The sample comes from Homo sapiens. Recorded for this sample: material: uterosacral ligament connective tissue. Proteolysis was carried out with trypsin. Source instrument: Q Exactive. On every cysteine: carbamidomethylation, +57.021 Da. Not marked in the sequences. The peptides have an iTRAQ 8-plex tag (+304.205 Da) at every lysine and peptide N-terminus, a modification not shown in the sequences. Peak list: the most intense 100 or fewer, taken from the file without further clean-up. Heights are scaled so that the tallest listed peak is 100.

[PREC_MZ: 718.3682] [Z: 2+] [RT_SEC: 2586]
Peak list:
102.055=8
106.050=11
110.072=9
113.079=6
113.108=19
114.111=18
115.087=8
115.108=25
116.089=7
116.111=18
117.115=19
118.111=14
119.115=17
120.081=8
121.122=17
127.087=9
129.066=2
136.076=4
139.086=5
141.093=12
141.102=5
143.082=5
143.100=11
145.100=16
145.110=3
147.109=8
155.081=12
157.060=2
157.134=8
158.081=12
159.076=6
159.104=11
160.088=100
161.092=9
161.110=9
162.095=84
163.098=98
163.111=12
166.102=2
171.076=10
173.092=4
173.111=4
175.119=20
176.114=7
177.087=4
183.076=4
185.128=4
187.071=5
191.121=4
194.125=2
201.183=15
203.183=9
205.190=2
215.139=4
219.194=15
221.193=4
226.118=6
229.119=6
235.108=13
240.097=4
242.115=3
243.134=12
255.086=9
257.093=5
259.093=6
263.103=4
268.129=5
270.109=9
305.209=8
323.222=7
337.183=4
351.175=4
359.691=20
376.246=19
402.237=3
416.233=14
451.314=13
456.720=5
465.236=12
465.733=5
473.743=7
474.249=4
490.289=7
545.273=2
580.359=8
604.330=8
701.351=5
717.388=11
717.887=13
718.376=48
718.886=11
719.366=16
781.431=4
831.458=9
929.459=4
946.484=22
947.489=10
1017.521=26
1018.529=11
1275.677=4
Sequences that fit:
1. ANNNIDALEAS (confidence 0.90)
Mods: only the fixed ones; Calculated monoisotopic mass: 1434.7257 Da; Precursor mass error: -2.7 ppm; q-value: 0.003; Protein: Basement membrane-specific heparan sulfate proteoglycan core protein (HSPG2, P98160); Residues: 2698-2708; Protein's organism: Homo sapiens; Observed mass: 1434.722 Da; Termini: one end was not made by the enzyme; Residues whose order the peaks leave open: N4-I5, L8-E9
Explained peaks: 106.05 [y(1)] | 177.09 [y(2)] | 376.25 [b(1)] | 490.29 [b(2)] | 604.33 [b(3)] | 831.46 [b(5)] | 946.48 [b(6)] | 1017.52 [b(7)] | 159.08 [y(2)-H2O] | 701.35 [b(4)-NH3] | 929.46 [b(6)-NH3] | 102.06 [imm E] | 305.21 [cleaved tag] | 113.11 [tag reporter] | 114.11 [tag reporter] | 115.11 [tag reporter] | 116.11 [tag reporter] | 117.12 [tag reporter] | 118.11 [tag reporter] | 119.12 [tag reporter] | 121.12 [tag reporter] | 947.49 [b(6) M+1] | 1018.53 [b(7) M+1]